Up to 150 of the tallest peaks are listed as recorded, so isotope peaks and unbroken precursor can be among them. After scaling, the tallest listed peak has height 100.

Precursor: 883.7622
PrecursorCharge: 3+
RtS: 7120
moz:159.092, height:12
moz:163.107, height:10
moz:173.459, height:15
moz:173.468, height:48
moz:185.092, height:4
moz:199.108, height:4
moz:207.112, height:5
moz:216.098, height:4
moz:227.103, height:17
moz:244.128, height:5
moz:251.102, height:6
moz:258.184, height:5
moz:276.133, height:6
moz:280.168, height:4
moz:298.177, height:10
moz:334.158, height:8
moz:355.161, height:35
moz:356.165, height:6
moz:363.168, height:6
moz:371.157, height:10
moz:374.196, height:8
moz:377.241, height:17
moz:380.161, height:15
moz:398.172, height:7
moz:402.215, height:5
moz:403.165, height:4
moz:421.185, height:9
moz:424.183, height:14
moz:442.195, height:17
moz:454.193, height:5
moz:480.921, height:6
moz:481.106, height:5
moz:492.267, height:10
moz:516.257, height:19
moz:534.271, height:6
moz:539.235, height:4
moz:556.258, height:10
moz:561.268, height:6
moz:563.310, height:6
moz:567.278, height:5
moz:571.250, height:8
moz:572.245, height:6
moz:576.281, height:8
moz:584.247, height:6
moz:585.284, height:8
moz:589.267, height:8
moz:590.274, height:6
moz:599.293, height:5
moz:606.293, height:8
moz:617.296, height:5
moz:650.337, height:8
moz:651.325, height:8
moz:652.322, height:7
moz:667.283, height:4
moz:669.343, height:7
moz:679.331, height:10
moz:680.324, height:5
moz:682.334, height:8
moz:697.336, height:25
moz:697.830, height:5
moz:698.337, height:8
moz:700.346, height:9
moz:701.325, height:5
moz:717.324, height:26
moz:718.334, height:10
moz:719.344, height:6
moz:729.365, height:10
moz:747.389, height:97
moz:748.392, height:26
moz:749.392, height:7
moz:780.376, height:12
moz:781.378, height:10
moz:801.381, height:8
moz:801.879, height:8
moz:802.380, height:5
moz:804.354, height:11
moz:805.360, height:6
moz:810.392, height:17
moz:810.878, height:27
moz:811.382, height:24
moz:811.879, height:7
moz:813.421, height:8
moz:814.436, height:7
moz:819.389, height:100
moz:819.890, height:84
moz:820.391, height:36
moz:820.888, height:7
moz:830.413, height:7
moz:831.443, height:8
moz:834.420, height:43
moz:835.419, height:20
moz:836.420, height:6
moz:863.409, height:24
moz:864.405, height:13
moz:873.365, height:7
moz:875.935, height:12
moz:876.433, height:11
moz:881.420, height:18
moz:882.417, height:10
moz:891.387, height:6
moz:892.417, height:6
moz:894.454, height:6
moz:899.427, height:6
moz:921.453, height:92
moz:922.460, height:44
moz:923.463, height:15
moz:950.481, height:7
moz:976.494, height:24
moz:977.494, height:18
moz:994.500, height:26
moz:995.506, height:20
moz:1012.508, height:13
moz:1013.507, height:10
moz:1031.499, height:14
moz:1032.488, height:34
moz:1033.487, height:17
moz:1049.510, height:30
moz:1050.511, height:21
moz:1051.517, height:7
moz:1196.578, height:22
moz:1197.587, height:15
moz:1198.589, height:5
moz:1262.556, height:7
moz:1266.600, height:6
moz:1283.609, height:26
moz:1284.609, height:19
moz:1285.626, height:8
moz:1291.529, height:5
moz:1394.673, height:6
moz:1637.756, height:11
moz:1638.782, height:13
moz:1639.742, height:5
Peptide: no confident match
Precursor neutral mass: 2648.265 Da

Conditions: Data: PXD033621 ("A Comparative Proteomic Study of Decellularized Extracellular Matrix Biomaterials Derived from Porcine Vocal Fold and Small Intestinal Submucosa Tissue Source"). Sample organism: Sus scrofa. Conditions of this sample: material: vocal fold; treatment: decellularized. The peptides result from digestion with trypsin. Measured on Orbitrap Fusion.